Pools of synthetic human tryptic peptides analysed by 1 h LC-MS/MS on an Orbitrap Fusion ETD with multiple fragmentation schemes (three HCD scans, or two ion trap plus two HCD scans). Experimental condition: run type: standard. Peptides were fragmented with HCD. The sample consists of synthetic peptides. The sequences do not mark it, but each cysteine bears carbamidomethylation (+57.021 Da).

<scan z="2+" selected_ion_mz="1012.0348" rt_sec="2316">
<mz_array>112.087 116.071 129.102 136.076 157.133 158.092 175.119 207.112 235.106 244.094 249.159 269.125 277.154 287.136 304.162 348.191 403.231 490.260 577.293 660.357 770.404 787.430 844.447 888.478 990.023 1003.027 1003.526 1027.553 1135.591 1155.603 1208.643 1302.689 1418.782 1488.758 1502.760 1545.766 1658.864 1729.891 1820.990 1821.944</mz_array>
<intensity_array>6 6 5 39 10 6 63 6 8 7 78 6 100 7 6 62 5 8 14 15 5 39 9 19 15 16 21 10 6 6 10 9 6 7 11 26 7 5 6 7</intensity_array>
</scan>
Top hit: LYAIGGEFQRTPISSVER
Conf.: 99%
Competing matches: none in contention
Error: +0.8 ppm
Matched intensity: 85%
Precursor neutral mass: 2022.055 Da
Order taken from the database: L1-Y2, I4-E7, F8-R10, P12-I13
Assigned peaks: b2 (277.154) | a2 (249.159) | y1 (175.119) | b3 (348.191) | y7 (787.430) | imm Y (136.076) | y14-NH3 (1545.766) | precursor-NH3(2+) (1003.526) | y8 (888.478) | precursor-H2O(2+) (1003.027) | y11(2+) (660.357) | y5 (577.293) | y9-NH3 (1027.553) | y11-NH3 (1302.689) | internal YA (235.106) | y4 (490.260) | internal GGE (244.094) | y2-NH3 (287.136) | b10 (1135.591) | y10-NH3 (1155.603) | y1-NH3 (158.092) | y2 (304.162) | internal YA-CO (207.112) | imm R-NH3 (112.087) | y16-NH3 (1729.891) | y3 (403.231) | y7-NH3 (770.404)